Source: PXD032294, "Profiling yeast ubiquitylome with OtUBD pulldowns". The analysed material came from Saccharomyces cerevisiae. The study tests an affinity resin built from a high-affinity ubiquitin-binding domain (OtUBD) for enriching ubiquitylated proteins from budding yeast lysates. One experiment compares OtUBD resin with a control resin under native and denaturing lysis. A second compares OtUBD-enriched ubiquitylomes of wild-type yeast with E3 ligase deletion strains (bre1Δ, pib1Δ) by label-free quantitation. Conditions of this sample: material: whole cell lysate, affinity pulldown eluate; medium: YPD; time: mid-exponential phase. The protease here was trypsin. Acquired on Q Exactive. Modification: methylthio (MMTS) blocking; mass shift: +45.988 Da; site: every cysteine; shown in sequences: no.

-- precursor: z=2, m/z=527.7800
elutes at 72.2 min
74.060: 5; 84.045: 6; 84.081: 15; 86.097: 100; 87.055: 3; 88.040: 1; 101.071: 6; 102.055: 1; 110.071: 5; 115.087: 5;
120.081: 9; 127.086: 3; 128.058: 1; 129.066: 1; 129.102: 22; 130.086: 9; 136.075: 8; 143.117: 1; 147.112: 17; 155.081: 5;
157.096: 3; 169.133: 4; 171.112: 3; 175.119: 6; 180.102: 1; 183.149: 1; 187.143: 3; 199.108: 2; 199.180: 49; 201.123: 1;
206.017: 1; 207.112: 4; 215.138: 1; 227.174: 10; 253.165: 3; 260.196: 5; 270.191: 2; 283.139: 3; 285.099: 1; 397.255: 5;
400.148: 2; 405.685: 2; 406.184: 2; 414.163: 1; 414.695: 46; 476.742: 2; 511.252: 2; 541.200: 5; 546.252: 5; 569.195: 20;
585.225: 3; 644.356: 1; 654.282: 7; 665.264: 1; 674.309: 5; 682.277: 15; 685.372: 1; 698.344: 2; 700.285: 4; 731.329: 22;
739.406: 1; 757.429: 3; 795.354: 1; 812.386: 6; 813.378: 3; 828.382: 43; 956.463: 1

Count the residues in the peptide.
Residue count: 9.

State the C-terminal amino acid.
Lysine, K.

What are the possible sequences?
ILPGQCHIK (near certain)

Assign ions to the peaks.
y1 147.112
y2 260.196
y3 397.255
y4 546.252
y5 674.309
y6 731.329
y7 828.382
y7^2+ 414.695
b2 227.174
b7 795.354
y1-H2O 129.102
y1-NH3 130.086
y7-NH3^2+ 406.184
a2 199.180
internal-PG-CO 127.086
internal-PG 155.081
internal-PGQ 283.139
internal-CHI 400.148
internal-PGQCH 569.195
internal-PGQCHI 682.277
immonium Q-NH3 84.045
immonium K-NH3 84.081
immonium L/I 86.097
immonium Q 101.071
immonium H 110.071

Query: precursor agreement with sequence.
From the calculated m/z, 527.7804, an error of -0.8 ppm follows.